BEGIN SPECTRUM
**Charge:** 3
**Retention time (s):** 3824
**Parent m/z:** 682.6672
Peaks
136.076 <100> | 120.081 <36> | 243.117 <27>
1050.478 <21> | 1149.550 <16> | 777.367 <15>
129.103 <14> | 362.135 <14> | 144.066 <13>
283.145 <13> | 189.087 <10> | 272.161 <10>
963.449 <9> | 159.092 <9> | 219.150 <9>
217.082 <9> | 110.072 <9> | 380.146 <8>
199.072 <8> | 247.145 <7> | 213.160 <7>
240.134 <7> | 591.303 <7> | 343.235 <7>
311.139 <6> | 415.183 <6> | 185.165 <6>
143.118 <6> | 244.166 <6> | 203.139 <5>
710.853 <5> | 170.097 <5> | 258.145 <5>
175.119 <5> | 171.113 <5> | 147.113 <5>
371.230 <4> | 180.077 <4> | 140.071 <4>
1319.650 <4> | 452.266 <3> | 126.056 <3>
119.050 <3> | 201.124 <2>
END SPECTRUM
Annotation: 147.113 y1 +K; 591.303 y5; 777.367 y7 +GE; 963.449 y8 +W; 1050.478 y9 +S; 1149.550 y10 +V; 1319.650 y12 +GI; 710.853 y13++ +T; 217.082 b2 +DT; 380.146 b3 +Y; 129.103 y1-H2O; 199.072 b2-H2O; 362.135 b3-H2O; 189.087 a2; 143.118 int. GI-CO; 171.113 int. GI; 185.165 int. IV-CO; 201.124 int. VT; 213.160 int. IV; 219.150 int. FV-CO; 240.134 int. VTG-H2O; 247.145 int. FV; 258.145 int. VTG; 272.161 int. TGI; 283.145 int. YF-CO; 311.139 int. YF; 371.230 int. VTGI; 120.081 imm F; 136.076 imm Y; 159.092 imm W
Possible peptides: {"DTYFVTGIVSWGEGC[Carbamidomethyl]ARK": 0.99}
Modified residues: carbamidomethylation on C15
Molecular formula: C91H136N24O28S
Measured neutral mass: 2044.980 Da
Stretches of unproven order: D1-T2, F4-V5, G7-I8, G12-E13, G14-R17

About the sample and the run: Sample species: Equus caballus. Sample details: material: synovial fluid; digestion: Lys-C then trypsin. For digestion, trypsin was used. MS instrument: Q Exactive.